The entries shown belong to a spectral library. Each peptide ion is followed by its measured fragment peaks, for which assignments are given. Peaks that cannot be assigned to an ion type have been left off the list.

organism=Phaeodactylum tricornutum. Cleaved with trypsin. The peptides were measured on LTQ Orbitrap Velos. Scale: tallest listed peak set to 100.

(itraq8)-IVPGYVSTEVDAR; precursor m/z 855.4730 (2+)
(112.087, 2) "R-NH3 immonium"
(136.075, 8) "Y immonium"
(155.081, 7) "int. PG"
(158.092, 6) "y_1-NH3"
(175.119, 23) "y_1"
(229.130, 6) "y_2-NH3"
(246.156, 100) "y_2"
(318.146, 17) "int. PGY"
(344.157, 4) "y_3-NH3"
(361.183, 5) "y_3"
(390.298, 17) "a_1"
(417.213, 11) "int. VPGY"
(418.293, 83) "b_1"
(460.251, 8) "y_4"
(489.367, 6) "a_2"
(504.243, 4) "int. PGYVS"
(517.362, 20) "b_2"
(589.293, 3) "y_5"
(671.437, 2) "b_4"
(690.341, 3) "y_6"
(777.373, 9) "y_7"
(834.507, 2) "b_5"
(876.440, 6) "y_8"
(1039.504, 3) "y_9"
(1096.525, 9) "y_10"
(1175.571, 4) "y_11-H2O"
(1193.579, 63) "y_11"
(1274.636, 3) "y_12-H2O"
(1292.646, 24) "y_12"
How sure: 99%

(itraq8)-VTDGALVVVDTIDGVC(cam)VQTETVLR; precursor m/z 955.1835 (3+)
(175.119, 24) "y_1"
(199.144, 8) "int. VV"
(217.083, 7) "int. TD"
(260.106, 7) "int. VC(cam)"
(286.139, 6) "int. IDG"
(288.203, 12) "y_2"
(305.210, 10) "intact tag"
(314.168, 5) "int. VVD"
(404.277, 14) "b_1"
(488.317, 14) "y_4"
(505.325, 9) "b_2"
(617.361, 8) "y_5"
(620.348, 17) "b_3"
(718.406, 15) "y_6"
(748.411, 51) "b_5"
(828.467, 8) "y_7-H2O"
(846.468, 36) "y_7"
(861.495, 87) "b_6"
(945.536, 18) "y_8"
(960.562, 100) "b_7"
(1059.632, 64) "b_8"
(1105.567, 68) "y_9"
(1158.703, 15) "b_9"
(1204.647, 9) "y_10"
(1261.657, 36) "y_11"
(1262.661, 36) "y_11 13C"
(1273.735, 13) "b_10"
(1374.776, 7) "b_11"
(1376.682, 59) "y_12"
(1377.684, 63) "y_12 13C"
(1489.761, 6) "y_13"
(1490.755, 9) "y_13 13C"
(1590.833, 7) "y_14"
(1705.813, 8) "y_15"
How sure: 99%

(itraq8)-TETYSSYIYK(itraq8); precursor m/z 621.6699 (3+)
(136.076, 100) "Y immonium"
(223.107, 3) "int. YS-CO"
(233.091, 1) "int. YS-H2O"
(251.103, 2) "int. YS"
(307.692, 4) "y_2^2+"
(406.258, 3) "b_1"
(451.315, 37) "y_1"
(535.299, 10) "b_2"
(614.378, 66) "y_2"
(618.336, 9) "b_3-H2O"
(636.348, 22) "b_3"
(727.462, 16) "y_3"
(771.415, 1) "a_4"
(781.403, 2) "b_4-H2O"
(799.409, 10) "b_4"
(868.432, 6) "b_5-H2O"
(886.443, 7) "b_5"
(890.523, 4) "y_4"
(945.481, 2) "a_6"
(955.464, 29) "b_6-H2O"
(973.474, 18) "b_6"
(977.560, 2) "y_5"
(1108.542, 5) "a_7"
(1118.528, 10) "b_7-H2O"
(1136.539, 12) "b_7"
(1249.628, 3) "b_8"
How sure: 99%

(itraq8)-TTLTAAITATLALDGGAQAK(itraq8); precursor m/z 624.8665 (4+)
(101.071, 10) "Q immonium"
(157.133, 11) "int. AI-CO"
(185.128, 8) "int. AI"
(187.144, 5) "int. TL-CO"
(197.128, 5) "int. TL-H2O"
(200.103, 8) "int. AQ"
(215.139, 12) "int. TL"
(230.077, 6) "int. DGG"
(256.129, 10) "int. TAT-H2O"
(268.166, 12) "int. LTA-H2O"
(274.139, 9) "int. TAT"
(286.177, 17) "int. LTA"
(300.156, 6) "int. ALD"
(301.113, 8) "int. DGGA"
(305.213, 8) "intact tag"
(325.708, 9) "y_3^2+"
(357.211, 11) "int. LTAA"
(451.316, 92) "y_1"
(507.301, 9) "b_2"
(522.353, 100) "y_2"
(532.304, 15) "y_8^2+"
(567.824, 11) "y_9^2+"
(620.391, 11) "b_3"
(633.385, 18) "y_3-NH3"
(650.409, 42) "y_3"
(703.424, 14) "b_4-H2O"
(721.446, 27) "b_4"
(778.467, 13) "y_5"
(792.472, 31) "b_5"
(835.493, 36) "y_6"
(863.511, 98) "b_6"
(950.517, 51) "y_7"
(976.597, 35) "b_7"
(1063.604, 20) "y_8"
(1134.636, 11) "y_9"
(1231.704, 5) "b_10-H2O"
How sure: 99%